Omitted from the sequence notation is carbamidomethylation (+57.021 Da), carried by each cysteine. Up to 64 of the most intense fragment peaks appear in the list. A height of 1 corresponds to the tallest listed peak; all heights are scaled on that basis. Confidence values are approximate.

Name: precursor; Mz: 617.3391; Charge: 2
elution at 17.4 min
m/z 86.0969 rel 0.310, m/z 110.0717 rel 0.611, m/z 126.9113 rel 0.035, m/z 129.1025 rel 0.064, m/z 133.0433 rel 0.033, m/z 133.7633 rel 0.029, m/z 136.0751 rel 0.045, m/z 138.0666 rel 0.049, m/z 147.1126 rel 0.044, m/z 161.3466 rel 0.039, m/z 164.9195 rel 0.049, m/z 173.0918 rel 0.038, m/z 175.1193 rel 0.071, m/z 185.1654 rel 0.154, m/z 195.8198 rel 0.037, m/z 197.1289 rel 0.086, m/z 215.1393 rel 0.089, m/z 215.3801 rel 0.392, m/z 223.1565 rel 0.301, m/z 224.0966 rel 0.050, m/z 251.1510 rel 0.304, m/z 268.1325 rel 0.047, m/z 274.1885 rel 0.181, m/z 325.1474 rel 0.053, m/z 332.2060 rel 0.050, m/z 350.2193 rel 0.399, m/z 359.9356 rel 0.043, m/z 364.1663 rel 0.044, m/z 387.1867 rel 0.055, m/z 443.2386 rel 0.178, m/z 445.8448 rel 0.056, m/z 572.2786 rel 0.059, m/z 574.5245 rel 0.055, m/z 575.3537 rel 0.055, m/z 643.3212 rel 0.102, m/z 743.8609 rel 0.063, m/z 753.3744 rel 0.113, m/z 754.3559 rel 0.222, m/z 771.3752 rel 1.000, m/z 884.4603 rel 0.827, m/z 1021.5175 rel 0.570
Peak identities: 175.1193 y_1 +R, 443.2386 y_4 +NGP, 572.2786 y_5 +E, 643.3212 y_6 +A, 771.3752 y_7 +Q, 884.4603 y_8 +I, 1021.5175 y_9 +H, 350.2193 b_3 +VIH, 754.3559 y_7-NH3, 332.2060 b_3-H2O, 185.1654 a_2, 223.1565 internal IH-CO, 251.1510 internal IH, 86.0969 imm(L/I), 110.0717 imm(H)
Best candidate: VIHIQAENGPR (high)
Modified residues: none
Calculated mass: 1232.6626 Da
Mass error: +0.9 ppm
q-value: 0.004
Order not shown by the fragments: V1-I2, N8-P10

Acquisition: The sample is from Mus musculus. The study asks whether intra-articular senolytic treatment (UBX0101, a p53/MDM2 interaction inhibitor) changes oxidative post-translational modifications (advanced glycation and lipoxidation end products) and protein abundance in knee joint cartilage of young and aged mice with surgically induced osteoarthritis. Young (10 week) and aged (19 month) male mice received anterior cruciate ligament transection and then vehicle or UBX0101 injections, and cartilage proteins were analysed by label-free proteomics. Cartilage digested with hyaluronidase and collagenase, sequential 1 M NaCl then guanidine HCl extraction, SDS-PAGE and trypsin digestion; label-free LC-MS/MS on Q Exactive HF with open search for oxidative PTMs. Sample conditions: strain: C57BL/6; material: knee joint cartilage; health: osteoarthritis (anterior cruciate ligament transection). Cleavage enzyme: trypsin. Instrument: Q Exactive HF.